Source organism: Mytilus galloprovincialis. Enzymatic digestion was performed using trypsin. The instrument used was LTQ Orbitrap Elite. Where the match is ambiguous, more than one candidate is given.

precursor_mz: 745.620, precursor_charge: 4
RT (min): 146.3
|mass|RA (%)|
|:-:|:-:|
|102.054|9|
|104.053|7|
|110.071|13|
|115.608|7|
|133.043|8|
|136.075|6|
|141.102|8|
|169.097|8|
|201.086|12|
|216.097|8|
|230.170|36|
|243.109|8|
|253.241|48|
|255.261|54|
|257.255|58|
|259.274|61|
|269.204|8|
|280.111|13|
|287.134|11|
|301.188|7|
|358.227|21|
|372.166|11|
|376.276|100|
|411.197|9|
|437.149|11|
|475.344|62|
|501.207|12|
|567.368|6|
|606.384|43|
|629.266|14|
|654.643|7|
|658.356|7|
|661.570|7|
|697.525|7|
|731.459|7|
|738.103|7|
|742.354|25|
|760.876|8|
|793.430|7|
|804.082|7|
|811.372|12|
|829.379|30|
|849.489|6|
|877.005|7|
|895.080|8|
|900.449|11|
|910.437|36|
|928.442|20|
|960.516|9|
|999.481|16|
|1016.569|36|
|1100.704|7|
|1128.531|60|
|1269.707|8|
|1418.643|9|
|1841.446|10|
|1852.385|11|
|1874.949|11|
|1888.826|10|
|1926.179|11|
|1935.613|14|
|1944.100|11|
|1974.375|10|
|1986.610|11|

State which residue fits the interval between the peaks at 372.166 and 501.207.
The two peaks differ by 129.041; this matches glutamate (E), residue mass 129.043.

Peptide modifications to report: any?
Yes, as follows: carbamidomethylation on C15 and a TMT 6/10/11-plex tag on K24.

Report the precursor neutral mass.
With 1.00728 as the proton mass, (m/z − 1.00728) × 4 = 2978.451 Da.

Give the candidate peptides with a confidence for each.
AYHEQLSVAEITNAC(+57.02)FEPANQMVK(+229.16) - 99%

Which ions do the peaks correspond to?
376.28 is y1; 475.34 is y2; 1128.53 is b10; 606.38 is y3; 230.17 is cleaved tag; 910.44 is b8-18; 1016.57 is y7; 829.38 is b7; 742.35 is b6; 928.44 is b8; 999.48 is b9; 629.27 is b5; 110.07 is H immonium; 501.21 is b4; 811.37 is b7-18; 201.09 is int(AE); 437.15 is int(C(+57.02)FE); 900.45 is a8; 287.13 is int(TNA); 372.17 is b3; 102.05 is E immonium; 411.20 is int(PANQ); 169.10 is int(PA); 216.10 is int(TN); 243.11 is int(NQ); 133.04 is C(cam) immonium; 141.10 is int(PA-28); 104.05 is M immonium; 136.08 is Y immonium

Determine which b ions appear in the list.
b3, b4, b5, b6, b7, b8, b9 and b10.

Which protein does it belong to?
Tubulin alpha chain (MGAL_10B003789, A0A8B6G8A7), residues 281 to 304 (not unique: other genes encoding it, 1).

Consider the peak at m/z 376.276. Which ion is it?
Assignment for m/z 376.276: y1, i.e. the last residue (K), charge 1+.

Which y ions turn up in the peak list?
y1, y2, y3 and y7.